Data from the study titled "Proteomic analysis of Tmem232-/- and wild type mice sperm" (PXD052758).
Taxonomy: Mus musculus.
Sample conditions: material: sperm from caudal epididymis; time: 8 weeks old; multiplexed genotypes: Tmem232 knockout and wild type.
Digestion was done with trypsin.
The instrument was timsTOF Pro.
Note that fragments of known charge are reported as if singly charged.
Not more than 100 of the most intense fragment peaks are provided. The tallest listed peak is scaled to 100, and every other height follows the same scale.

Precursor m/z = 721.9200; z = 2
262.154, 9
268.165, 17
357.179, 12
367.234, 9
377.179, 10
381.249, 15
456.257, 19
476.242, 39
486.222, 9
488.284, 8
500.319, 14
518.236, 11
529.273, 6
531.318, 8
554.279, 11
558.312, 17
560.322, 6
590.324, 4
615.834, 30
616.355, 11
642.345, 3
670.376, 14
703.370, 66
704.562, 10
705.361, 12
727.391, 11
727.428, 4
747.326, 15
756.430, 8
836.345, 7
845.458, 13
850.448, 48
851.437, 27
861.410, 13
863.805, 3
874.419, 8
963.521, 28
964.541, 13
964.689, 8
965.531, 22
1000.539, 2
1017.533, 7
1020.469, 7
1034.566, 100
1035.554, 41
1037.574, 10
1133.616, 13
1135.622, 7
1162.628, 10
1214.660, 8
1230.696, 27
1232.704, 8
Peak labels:
m/z 262.154: y2
m/z 377.179: y3
m/z 476.242: y4
m/z 703.370: y6
m/z 850.448: y7
m/z 963.521: y8
m/z 1034.566: y9
m/z 1133.616: y10
m/z 1230.696: y11
m/z 615.834: y11++
m/z 1017.533: y9-NH3
m/z 558.312: y10-H2O++
m/z 268.165: int(PVA)
m/z 381.249: int(IPVA)
m/z 488.284: int(LFNI)
Assignment: VIPVALFNIVDSR
ID confidence: high, 99%
Alternatives: n/a
PTMs: none | Monoisotopic mass: 1441.8293 Da | Intensity explained: 52% | Bond coverage: 9 of 12